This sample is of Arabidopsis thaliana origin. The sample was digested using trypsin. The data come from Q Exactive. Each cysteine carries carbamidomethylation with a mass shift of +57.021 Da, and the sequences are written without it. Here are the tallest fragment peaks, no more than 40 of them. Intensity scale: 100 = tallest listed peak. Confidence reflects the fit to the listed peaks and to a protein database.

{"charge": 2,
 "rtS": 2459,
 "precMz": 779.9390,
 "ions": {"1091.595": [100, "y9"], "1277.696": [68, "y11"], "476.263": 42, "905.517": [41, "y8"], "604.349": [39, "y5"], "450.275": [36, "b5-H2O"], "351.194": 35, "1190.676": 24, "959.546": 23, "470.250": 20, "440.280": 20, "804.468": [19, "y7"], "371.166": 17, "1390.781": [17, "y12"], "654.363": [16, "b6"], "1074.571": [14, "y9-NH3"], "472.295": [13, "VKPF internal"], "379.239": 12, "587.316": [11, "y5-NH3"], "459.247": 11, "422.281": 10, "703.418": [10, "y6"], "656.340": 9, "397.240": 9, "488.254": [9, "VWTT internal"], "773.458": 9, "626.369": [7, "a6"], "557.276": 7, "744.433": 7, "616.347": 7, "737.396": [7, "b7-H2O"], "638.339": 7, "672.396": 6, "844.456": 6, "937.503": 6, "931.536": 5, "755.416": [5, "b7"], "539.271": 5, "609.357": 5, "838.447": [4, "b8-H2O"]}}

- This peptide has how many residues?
  The peptide is 14 residues long.

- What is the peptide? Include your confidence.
  APISVWTTVKPFVN
Estimated probability: 99%

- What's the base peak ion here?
  For m/z 1091.595, the assignment is y9: the last 9 residues (WTTVKPFVN), charge 1+.